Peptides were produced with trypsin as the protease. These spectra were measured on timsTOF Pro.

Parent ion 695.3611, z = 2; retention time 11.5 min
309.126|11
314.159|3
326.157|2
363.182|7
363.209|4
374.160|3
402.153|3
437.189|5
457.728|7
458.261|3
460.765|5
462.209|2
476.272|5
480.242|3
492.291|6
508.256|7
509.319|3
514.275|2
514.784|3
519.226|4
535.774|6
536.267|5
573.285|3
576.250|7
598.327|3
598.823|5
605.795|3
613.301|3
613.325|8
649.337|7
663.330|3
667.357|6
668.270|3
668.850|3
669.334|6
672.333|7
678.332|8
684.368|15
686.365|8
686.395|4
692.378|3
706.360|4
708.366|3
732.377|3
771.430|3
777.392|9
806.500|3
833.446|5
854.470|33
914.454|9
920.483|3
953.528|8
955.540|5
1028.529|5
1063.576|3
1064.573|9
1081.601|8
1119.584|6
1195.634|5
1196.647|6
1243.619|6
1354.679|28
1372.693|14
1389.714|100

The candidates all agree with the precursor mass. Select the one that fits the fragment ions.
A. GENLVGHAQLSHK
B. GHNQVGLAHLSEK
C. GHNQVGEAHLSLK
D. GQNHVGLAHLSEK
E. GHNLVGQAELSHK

B fits best.

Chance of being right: 99%
Ion assignments: parent (1389.714), y8 (854.470), y6 (684.368), b3 (309.126), b9 (914.454), y10-NH3 (1064.573), b8 (777.392), y10 (1081.601), y9 (953.528), parent-H2O^2+ (686.365), y5 (613.325), b9^2+ (457.728), b6-NH3 (576.250), y3 (363.182), b12 (1243.619), y11 M+1 (1196.647), b4 (437.189), y11 (1195.634), y4 (476.272), b5 (536.267), b7 (706.360), b5-NH3 (519.226), b12-H2O^2+ (613.301), y4-H2O (458.261), y11^2+ (598.327), y10-H2O (1063.576), b10^2+ (514.275)